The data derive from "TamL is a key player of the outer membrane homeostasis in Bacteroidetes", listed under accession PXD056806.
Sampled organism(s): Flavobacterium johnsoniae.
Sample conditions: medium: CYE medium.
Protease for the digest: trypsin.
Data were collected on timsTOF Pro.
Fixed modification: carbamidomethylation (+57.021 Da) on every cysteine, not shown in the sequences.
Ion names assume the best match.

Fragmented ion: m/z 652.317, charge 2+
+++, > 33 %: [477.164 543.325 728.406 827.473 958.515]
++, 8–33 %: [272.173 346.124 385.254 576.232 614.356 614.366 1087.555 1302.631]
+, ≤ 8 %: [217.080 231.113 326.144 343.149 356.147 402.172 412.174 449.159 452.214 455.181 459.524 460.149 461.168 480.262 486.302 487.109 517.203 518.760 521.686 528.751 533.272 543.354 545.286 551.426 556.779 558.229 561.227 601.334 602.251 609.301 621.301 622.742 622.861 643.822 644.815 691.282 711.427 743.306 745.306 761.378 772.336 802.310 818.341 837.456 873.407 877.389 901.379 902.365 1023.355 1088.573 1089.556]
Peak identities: 272.173: y2 +PR; 385.254: y3 +I; 486.302: y4 +T; 543.325: y5 +G; 614.366: y6 +A; 728.406: y7 +N; 827.473: y8 +V; 958.515: y9 +M; 1087.555: y10 +E; 217.080: b2 +SE; 346.124: b3 +E; 477.164: b4 +M; 576.232: b5 +V; 818.341: b8 +NAG; 558.229: b5-H2O; 743.306: b7-H2O; 901.379: b9-H2O; 902.365: b9-NH3
Peptide candidates:
#1 SEEMVNAGTIPR (0.99)
Modified residues: none
Molecular formula: C53H90N16O20S
Order not fixed by the main ion series: S1-E2, P11-R12